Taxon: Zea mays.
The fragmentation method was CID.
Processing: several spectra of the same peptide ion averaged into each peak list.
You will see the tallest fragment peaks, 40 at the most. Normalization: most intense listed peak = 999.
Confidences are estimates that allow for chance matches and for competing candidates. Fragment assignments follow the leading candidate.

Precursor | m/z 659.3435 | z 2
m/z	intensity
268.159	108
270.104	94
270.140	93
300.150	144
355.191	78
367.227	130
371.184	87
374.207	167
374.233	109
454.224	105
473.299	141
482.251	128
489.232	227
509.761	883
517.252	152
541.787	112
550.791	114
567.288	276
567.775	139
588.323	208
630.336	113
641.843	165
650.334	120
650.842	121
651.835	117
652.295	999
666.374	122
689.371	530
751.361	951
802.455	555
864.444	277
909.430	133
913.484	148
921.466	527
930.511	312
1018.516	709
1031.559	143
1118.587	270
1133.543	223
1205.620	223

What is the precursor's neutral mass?
Taking the proton mass 1.00728 off the m/z and then multiplying by 2 gives 1316.672 Da.

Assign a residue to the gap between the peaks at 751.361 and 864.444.
Difference 113.083, in line with leucine or isoleucine (L/I) (residue mass 113.084).

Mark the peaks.
374.207 (y4), 489.232 (y5 +D), 652.295 (y6 +Y), 751.361 (y7 +V), 864.444 (y8 +L), 921.466 (y9 +G), 1018.516 (y10 +P), 509.761 (y10++), 1133.543 (y11 +D), 300.150 (b3 +ALD), 454.224 (b5 +PG), 666.374 (b7 +LV), 650.334 (precursor-H2O++), 268.159 (int(PGL)), 270.104 (int(DPG)), 367.227 (int(PGLV)), 650.842 (precursor-H2O++ 13C)

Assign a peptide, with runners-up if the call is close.
ALDPGLVYDAGAR, almost certain

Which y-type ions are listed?
y4, y5, y6, y7, y8, y9, y10 and y11.

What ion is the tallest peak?
The signal at m/z 652.295 corresponds to y6, namely the last 6 residues (YDAGAR), charge 1+.

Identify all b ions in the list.
b3, b5 and b7.